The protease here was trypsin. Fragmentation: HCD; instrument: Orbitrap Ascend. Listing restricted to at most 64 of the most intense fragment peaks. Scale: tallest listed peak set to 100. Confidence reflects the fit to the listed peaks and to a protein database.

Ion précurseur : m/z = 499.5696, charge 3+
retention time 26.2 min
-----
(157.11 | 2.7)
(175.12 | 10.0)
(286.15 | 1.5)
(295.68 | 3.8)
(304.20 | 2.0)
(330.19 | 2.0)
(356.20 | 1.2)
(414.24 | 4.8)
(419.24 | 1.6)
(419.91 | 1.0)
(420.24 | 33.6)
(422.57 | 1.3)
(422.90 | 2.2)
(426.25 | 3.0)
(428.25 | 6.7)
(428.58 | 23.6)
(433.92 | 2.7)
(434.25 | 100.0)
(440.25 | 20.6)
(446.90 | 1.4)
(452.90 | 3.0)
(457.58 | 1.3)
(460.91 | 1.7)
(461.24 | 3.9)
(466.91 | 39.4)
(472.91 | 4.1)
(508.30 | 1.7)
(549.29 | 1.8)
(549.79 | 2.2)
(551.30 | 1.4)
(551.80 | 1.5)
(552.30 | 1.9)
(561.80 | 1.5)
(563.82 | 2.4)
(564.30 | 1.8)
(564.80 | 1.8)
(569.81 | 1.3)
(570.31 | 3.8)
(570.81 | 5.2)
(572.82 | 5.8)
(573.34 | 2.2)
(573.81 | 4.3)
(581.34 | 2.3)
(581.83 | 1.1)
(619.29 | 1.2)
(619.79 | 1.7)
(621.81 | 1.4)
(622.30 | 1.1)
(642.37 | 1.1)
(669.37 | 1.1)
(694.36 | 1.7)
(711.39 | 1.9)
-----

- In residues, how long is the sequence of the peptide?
  Residues: 8.

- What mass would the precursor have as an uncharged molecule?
  Neutral mass: 1495.687 Da; formula: (m/z − 1.00728) × 3.

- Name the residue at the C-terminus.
  Arginine, symbol R.

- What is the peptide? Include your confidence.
  (+304.21)-ERS(+79.97)LS(+79.97)RER [95%]

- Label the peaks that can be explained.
  - y1, 175.12
- b1, 434.25
- b2 2+, 295.68
- y1-H2O, 157.11
- y2-H2O, 286.15
- y5-H3PO4, 642.37
- b2-NH3, 573.34
- b3-H3PO4 2+, 330.19
- parent-H3PO4 3+, 466.91

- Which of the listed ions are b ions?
  b1 and b2.

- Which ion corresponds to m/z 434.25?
  m/z 434.25 = b1; the first residue (E), charge 1+.